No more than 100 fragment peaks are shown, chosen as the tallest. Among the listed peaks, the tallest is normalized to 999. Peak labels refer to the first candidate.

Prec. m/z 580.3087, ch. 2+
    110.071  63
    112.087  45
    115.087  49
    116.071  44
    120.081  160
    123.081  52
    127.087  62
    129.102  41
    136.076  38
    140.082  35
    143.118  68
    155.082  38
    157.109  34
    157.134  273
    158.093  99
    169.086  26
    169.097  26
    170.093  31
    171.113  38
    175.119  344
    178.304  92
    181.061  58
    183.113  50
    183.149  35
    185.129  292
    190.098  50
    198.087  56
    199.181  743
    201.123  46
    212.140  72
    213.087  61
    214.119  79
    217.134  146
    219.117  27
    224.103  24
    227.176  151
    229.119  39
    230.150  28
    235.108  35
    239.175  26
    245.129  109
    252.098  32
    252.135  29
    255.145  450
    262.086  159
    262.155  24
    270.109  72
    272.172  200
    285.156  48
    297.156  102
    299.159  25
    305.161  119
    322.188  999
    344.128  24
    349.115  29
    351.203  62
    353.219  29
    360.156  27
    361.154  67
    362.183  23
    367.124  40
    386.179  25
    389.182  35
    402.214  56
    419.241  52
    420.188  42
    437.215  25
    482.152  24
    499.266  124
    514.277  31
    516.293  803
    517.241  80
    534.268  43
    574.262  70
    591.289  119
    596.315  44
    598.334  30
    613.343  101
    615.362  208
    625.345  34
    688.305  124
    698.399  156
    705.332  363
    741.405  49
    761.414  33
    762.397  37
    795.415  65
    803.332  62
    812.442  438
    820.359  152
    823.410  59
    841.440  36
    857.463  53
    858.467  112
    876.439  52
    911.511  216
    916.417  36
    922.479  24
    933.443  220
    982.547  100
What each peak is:
ion	m/z
y1 +R	175.119
y2 +F	322.188
y3 +D	437.215
y4 +P	534.268
y5 +G	591.289
y6 +N	705.332
y7 +D	820.359
y8 +L	933.443
b2 +LI	227.176
y1-H2O	157.109
y1-NH3	158.093
y2-NH3	305.161
y3-NH3	420.188
y4-NH3	517.241
y5-NH3	574.262
y6-NH3	688.305
y7-NH3	803.332
y8-NH3	916.417
a2	199.181
internal GPD	270.109
internal PDF	360.156
imm R-NH3	112.087
imm F	120.081
Candidate sequences:
- LILDNGPDFR (99%)
Monoisotopic mass: 1158.6033 Da; Precursor error: -0.4 ppm; Cleavages seen: 8 of 9; Organism: Scylla paramamosain; Precursor neutral mass: 1158.603 Da; Order taken from the database: none

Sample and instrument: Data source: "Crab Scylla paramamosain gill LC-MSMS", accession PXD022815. The sample analysed here came from Scylla paramamosain. Proteins were proteolysed with trypsin. Fragmentation was carried out by HCD, with Orbitrap Fusion Lumos as the instrument.